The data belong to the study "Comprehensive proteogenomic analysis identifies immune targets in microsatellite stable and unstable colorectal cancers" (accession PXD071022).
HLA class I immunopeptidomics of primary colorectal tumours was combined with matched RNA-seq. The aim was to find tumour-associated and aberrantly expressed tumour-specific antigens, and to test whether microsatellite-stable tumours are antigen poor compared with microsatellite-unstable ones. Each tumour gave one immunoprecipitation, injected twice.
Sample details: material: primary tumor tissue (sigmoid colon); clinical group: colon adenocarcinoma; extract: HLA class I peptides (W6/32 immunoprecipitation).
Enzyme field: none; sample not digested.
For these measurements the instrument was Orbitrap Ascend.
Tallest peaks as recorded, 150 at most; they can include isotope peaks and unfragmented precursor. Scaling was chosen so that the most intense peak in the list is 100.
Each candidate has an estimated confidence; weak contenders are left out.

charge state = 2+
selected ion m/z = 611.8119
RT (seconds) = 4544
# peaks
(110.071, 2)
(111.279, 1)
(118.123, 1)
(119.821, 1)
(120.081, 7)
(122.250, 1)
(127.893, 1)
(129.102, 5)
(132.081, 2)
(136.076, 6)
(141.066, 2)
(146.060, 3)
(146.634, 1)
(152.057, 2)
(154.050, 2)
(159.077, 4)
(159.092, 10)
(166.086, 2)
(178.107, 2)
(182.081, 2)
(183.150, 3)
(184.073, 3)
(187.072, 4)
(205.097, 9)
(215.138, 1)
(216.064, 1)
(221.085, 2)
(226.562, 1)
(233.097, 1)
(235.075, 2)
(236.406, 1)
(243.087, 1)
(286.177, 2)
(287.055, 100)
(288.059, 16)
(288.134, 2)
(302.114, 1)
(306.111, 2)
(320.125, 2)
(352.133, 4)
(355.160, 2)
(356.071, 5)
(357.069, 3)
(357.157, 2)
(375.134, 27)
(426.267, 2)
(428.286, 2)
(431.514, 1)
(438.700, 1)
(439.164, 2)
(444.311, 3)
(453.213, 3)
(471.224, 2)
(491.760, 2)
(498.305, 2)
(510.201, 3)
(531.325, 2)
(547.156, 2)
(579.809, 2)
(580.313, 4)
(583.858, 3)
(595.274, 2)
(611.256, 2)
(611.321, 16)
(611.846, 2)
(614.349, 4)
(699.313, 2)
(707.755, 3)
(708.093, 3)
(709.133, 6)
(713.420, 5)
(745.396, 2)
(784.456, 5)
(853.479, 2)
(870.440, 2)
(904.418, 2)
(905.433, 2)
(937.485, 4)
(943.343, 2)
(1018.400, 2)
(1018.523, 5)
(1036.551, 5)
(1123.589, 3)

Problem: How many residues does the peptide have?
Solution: Residue count: 11.

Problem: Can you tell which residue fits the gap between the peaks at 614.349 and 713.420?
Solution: Taking the difference yields 99.071, in agreement with valine (V), residue mass 99.068.

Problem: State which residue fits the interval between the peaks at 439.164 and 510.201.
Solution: Gap 71.037: alanine (A), residue mass 71.037.

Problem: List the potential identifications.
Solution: GEVSKIVASM(+15.99)W (0.99)

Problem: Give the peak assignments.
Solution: y1 (205.097), y2 (352.133), y3 (439.164), y4 (510.201), y8 (937.485), y9 (1036.551), b2 (187.072), b6 (614.349), b7 (713.420), b8 (784.456), b10 (1018.523), y2-64 (288.134), b4-18 (355.160), b9-18 (853.479), a2 (159.077), prec-64(2+) (579.809), imm(W) (159.092)

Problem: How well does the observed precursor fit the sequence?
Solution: The calculated m/z is 611.8105, so the error is +2.4 ppm.